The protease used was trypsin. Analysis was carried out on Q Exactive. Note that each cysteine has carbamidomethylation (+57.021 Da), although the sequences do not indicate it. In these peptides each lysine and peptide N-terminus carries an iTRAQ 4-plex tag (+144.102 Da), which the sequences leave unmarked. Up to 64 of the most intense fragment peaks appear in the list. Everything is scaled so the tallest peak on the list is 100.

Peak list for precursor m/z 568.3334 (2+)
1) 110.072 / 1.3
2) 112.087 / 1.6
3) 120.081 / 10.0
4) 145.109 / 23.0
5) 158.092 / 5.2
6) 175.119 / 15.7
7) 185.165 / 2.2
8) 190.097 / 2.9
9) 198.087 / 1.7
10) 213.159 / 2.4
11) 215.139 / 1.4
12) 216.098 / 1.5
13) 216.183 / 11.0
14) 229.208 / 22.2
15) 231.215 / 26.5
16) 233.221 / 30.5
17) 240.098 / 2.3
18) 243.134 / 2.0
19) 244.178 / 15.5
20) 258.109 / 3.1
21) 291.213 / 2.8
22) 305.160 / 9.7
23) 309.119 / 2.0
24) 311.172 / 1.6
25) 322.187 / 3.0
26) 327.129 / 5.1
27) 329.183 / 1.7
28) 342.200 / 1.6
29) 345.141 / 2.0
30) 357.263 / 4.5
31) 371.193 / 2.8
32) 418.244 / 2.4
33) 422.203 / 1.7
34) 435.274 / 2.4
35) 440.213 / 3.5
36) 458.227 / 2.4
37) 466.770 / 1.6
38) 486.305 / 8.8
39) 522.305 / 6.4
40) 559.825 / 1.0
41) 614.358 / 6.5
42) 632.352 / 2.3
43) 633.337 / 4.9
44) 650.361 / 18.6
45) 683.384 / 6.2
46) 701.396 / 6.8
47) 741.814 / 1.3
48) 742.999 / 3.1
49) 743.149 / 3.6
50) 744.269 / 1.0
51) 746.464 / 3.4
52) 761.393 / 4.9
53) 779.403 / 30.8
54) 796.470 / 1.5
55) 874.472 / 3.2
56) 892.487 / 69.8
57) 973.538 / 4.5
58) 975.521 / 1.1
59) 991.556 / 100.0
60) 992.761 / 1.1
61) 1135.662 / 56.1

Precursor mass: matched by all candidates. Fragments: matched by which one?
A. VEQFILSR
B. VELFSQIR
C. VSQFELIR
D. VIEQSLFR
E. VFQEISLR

The answer is D. Series b and y, matched ions: 3 for A, 5 for B, 3 for C, 12 for D and 3 for E.

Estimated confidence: 99%
Fragment assignments:
112.087 imm R-NH3
120.081 imm F
145.109 intact tag
158.092 y1-NH3+
175.119 y1+
198.087 internal QS-H2O
215.139 internal IE-CO
216.098 internal QS
216.183 a1+
240.098 internal EQ-H2O
243.134 internal IE
244.178 b1+
258.109 internal EQ
305.160 y2-NH3+
311.172 internal QSL-H2O
322.187 y2+
327.129 internal EQS-H2O
329.183 internal QSL
345.141 internal EQS
357.263 b2+
371.193 internal IEQ
418.244 y3-NH3+
435.274 y3+
458.227 internal IEQS
486.305 b3+
522.305 y4+
559.825 prec-NH3++
614.358 b4+
632.352 y5-H2O+
633.337 y5-NH3+
650.361 y5+
683.384 b5-H2O+
701.396 b5+
761.393 y6-H2O+
779.403 y6+
796.470 b6-H2O+
874.472 y7-H2O+
892.487 y7+
1135.662 prec+